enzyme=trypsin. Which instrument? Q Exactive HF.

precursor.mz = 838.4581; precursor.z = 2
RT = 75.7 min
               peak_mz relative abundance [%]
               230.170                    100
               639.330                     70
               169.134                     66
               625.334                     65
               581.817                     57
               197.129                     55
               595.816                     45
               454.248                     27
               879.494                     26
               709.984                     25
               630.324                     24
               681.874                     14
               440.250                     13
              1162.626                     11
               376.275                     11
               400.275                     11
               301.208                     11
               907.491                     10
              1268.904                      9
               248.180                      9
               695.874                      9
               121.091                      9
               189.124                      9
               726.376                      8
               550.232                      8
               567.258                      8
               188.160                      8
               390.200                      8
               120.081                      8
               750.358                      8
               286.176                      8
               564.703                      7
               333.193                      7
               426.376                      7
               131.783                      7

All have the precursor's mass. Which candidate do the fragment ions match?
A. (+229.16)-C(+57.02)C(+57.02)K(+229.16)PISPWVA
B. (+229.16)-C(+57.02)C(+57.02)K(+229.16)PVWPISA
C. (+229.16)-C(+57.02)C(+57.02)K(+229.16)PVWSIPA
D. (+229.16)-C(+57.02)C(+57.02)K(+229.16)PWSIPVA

Answer: D ((+229.16)-C(+57.02)C(+57.02)K(+229.16)PWSIPVA).

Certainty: 99%
Peak assignments:
230.17 intact tag
639.33 b6++
595.82 b5++
879.49 a3+
630.32 b6-H2O++
907.49 b3+
695.87 b7++
189.12 y2+
550.23 b2+
390.20 b1+
286.18 y3+